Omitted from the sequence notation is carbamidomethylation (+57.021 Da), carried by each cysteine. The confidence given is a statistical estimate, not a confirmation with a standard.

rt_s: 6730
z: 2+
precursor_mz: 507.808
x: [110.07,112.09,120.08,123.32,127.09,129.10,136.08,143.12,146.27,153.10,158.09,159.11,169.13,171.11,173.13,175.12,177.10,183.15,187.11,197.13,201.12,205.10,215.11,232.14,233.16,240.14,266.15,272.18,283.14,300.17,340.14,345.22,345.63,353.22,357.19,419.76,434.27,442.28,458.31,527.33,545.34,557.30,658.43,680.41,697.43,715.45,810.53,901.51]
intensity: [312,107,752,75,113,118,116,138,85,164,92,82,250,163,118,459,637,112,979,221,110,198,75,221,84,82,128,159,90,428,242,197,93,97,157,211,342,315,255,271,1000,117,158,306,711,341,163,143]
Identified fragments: no ion series assigned
Likeliest peptide: no peptide assigned
Observed mass: 1013.601 Da

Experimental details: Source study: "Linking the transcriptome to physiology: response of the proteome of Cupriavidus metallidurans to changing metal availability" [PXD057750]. Organism(s): Cupriavidus metallidurans CH34. Sample details: medium: Tris-buffered mineral salt medium with sodium gluconate. The proteins had been digested by trypsin. These are HCD spectra acquired on Orbitrap Exploris 480.